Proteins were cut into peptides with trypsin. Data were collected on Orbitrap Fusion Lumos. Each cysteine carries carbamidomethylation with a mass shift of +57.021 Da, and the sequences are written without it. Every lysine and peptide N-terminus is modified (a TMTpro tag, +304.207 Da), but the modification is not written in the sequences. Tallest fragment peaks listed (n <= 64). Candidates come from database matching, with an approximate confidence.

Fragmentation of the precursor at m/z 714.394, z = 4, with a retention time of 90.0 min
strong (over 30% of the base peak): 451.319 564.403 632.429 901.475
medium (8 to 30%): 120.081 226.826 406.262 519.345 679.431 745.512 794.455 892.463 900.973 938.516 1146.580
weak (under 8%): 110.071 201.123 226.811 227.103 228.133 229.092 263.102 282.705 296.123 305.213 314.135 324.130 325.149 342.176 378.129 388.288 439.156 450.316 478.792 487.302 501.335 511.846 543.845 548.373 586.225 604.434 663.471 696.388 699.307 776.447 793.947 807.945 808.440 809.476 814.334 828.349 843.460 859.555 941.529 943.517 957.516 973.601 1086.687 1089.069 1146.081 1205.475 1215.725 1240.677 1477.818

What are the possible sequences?
TLILNNLEFDHADIFDDLK 99%

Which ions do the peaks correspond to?
110.071 [imm. H]; 120.081 [imm. F]; 228.133 [int(LN)]; 229.092 [int(NN)]; 263.102 [int(FD)]; 282.705 [y2++]; 305.213 [whole tag]; 324.130 [int(DHA)]; 342.176 [int(LNN)]; 378.129 [int(FDD)]; 406.262 [b1]; 439.156 [int(DHAD)]; 451.319 [y1]; 501.335 [b2-H2O]; 519.345 [b2]; 564.403 [y2]; 604.434 [a3]; 632.429 [b3]; 679.431 [y3]; 745.512 [b4]; 776.447 [y4-H2O]; 794.455 [y4]; 807.945 [b11++]; 808.440 [b11++ iso1]; 843.460 [b12++]; 859.555 [b5]; 892.463 [b13-NH3++]; 900.973 [b13++]; 901.475 [b13++ iso1]; 941.529 [y5]; 957.516 [b14++]; 973.601 [b6]; 1086.687 [b7]; 1146.081 [b17++]; 1146.580 [b17++ iso1]; 1215.725 [b8]; 1240.677 [y8]; 1477.818 [b10]
Probably co-isolated: YLDLEPESLIVIK, charge 3, m/z 714.10; its peaks: 663.471 [y3]; 696.388 [b3]; 809.476 [b4]; 938.516 [b5]